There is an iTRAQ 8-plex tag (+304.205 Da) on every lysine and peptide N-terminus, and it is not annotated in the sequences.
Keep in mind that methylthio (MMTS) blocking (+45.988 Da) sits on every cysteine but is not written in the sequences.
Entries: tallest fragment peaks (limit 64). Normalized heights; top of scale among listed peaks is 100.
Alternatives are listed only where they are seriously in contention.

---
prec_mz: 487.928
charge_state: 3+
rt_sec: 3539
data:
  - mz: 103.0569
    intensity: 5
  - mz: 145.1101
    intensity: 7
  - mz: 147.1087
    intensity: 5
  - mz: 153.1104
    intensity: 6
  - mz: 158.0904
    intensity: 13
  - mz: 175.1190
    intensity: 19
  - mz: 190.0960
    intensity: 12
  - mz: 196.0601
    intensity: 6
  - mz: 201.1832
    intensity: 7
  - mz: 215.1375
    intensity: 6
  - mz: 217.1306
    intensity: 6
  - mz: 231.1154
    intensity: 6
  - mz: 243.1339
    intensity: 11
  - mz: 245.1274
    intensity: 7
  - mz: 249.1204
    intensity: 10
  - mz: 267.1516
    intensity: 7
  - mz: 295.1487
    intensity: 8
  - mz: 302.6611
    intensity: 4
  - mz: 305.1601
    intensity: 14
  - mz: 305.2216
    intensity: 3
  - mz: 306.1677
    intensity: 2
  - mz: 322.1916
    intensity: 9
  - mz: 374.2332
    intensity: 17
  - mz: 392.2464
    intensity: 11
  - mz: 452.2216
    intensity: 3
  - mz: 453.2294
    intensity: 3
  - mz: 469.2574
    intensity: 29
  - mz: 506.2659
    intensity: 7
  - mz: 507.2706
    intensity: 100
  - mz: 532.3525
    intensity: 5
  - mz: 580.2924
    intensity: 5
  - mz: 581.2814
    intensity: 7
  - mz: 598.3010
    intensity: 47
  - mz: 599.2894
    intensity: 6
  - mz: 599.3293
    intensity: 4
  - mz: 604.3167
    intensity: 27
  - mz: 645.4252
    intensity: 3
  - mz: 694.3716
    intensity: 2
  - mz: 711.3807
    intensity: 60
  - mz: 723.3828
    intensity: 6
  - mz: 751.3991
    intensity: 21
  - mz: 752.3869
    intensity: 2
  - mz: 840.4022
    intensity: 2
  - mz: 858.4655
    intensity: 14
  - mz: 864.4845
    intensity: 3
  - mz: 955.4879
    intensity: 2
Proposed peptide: SDPFLEFFR (confident)
Formula: C63[13C]7H100N15[15N]O18 | Monoisotopic mass: 1460.7607 Da | Explained intensity: 72% | Protein: Copine-1 (CPNE1, Q99829) | Species: Homo sapiens | Measured neutral mass: 1460.762 Da | Order not fixed by the main ion series: none
Marked peaks:
mz,ion
158.0904,y1-NH3
175.1190,y1
243.1339,internal LE
245.1274,internal PF
305.1601,y2-NH3
322.1916,y2
392.2464,b1
452.2216,y3-NH3
469.2574,y3
507.2706,b2
580.2924,y4-H2O
581.2814,y4-NH3
598.3010,y4
604.3167,b3
711.3807,y5
751.3991,b4
858.4655,y6
864.4845,b5
955.4879,y7

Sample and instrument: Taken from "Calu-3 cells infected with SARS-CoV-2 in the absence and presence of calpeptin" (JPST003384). The sample comes from Homo sapiens. Conditions of this sample: strain: Calu-3; material: cells. Digestion of the proteins employed trypsin. Spectra were acquired on TripleTOF 5600.